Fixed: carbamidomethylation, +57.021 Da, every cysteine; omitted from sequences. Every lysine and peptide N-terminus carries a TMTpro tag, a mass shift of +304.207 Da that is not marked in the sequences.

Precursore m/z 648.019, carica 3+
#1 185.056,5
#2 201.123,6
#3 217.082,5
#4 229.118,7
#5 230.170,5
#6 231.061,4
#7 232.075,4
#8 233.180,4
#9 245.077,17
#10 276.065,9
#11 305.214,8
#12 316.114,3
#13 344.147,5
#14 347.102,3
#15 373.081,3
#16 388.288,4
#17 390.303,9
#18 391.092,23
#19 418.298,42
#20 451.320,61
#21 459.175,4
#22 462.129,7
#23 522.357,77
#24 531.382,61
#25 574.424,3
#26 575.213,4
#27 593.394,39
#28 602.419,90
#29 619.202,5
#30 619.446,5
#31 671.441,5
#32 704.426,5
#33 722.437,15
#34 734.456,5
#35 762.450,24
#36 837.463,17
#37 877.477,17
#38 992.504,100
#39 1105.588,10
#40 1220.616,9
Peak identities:
y1 +K 451.320
y2 +A 522.357
y3 +A 593.394
y4 +E 722.437
y5 +D 837.463
b1 +I 418.298
b2 +L 531.382
b3 +A 602.419
b4 +C 762.450
b5 +D 877.477
b6 +D 992.504
b7 +L 1105.588
b8 +D 1220.616
y4-H2O 704.426
a1 390.303
a3 574.424
a4 734.456
int(DL-CO) 201.123
int(DE-CO) 217.082
int(DL) 229.118
int(DD) 231.061
int(AC) 232.075
int(DE) 245.077
int(CD) 276.065
int(DEA) 316.114
int(DDL) 344.147
int(ACD) 347.102
int(CDD) 391.092
int(DDLD) 459.175
int(ACDD) 462.129
cleaved tag 305.214
First choice: ILACDDLDEAAK
Est. probability: 99%
Lower-ranked matches: nothing close
Modifications: only the fixed ones
Monoisotopic mass: 1941.0374 Da
Matched intensity: 94%
Backbone bonds with an ion: 11 of 11
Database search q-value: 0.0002
Source protein: Succinate--CoA ligase [ADP-forming] subunit beta, mitochondrial (Sucla2, A0A8I6A1U8)
Taxon: Rattus norvegicus
Stretches of unproven order: none

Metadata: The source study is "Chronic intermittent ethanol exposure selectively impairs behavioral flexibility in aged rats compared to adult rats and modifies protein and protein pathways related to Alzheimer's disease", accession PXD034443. The sample derives from Rattus norvegicus. Proteins were subjected to digestion with trypsin. Mass spectrometer used: Q Exactive HF.